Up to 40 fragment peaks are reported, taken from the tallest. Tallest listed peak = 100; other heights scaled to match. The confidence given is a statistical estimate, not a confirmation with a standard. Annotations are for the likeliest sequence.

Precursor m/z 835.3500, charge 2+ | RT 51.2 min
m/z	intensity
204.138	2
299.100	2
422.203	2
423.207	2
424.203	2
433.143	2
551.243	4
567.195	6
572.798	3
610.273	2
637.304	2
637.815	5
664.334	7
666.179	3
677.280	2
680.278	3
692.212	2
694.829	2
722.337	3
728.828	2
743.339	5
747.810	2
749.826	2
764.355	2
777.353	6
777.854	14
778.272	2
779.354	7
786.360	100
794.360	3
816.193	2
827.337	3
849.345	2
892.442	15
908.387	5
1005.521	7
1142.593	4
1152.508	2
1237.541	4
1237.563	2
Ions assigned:
m/z 204.138: y2 +GK
m/z 422.203: y4 +SM
m/z 551.243: y5 +E
m/z 664.334: y6 +L
m/z 779.354: y7 +D
m/z 892.442: y8 +L
m/z 1005.521: y9 +L
m/z 1142.593: y10 +H
m/z 694.829: y12²⁺ +DM
m/z 778.272: b6
m/z 299.100: b3-H3PO4
m/z 567.195: b5-H3PO4
m/z 680.278: b6-H3PO4
m/z 908.387: b8-H3PO4
m/z 1237.541: b11-H3PO4
m/z 786.360: precursor-H3PO4²⁺
Leading candidate: NS[+79.9663]DMHLLDLESMGK - 99%
Mods: phosphorylation on S2
Molecular formula: C65H109N18O27PS2
Intensity explained: 70%
Cleavages seen: 9 of 13
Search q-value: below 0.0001
From protein: Rab GTPase-activating protein 1 (RABGAP1, Q9Y3P9)
Neutral mass: 1668.685 Da

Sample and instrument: Sampled organism(s): Homo sapiens. Protein cleavage by trypsin. MS/MS acquired on autoflex.